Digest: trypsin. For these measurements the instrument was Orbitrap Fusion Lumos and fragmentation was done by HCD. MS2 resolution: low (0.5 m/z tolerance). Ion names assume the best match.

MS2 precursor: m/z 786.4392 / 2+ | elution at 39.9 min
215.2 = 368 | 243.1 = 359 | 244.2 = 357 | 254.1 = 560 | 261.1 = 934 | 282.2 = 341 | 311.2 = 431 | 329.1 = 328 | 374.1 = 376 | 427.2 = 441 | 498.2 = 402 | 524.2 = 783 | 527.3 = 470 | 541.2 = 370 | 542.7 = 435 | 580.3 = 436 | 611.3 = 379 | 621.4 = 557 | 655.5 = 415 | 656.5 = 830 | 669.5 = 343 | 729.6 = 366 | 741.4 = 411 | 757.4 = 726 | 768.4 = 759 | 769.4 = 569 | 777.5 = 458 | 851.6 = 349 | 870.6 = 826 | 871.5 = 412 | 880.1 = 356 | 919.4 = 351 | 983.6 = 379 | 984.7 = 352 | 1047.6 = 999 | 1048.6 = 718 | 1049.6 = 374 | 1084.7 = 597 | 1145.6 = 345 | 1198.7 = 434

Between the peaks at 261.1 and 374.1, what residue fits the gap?
The spacing comes out at 113.0. That corresponds to leucine or isoleucine (L/I), residue mass 113.1.

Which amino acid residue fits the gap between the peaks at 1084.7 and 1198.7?
Subtraction gives 114.0, which matches the residue mass of asparagine (N) (114.0).

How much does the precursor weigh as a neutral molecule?
1570.864 Da, from (m/z − 1.00728) × 2.

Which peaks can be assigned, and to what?
757.4 = y7, 870.6 = y8 +L, 983.6 = y9 +I, 1084.7 = y10 +T, 542.7 = y10++, 1198.7 = y11 +N, 261.1 = b2 +ME, 374.1 = b3 +I, 243.1 = b2-H2O, 656.5 = y6 or y12++, 777.5 = prec-H2O++, 871.5 = y8 iso1

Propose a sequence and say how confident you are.
1) MEINTILTPVLAEK (secure, 99%)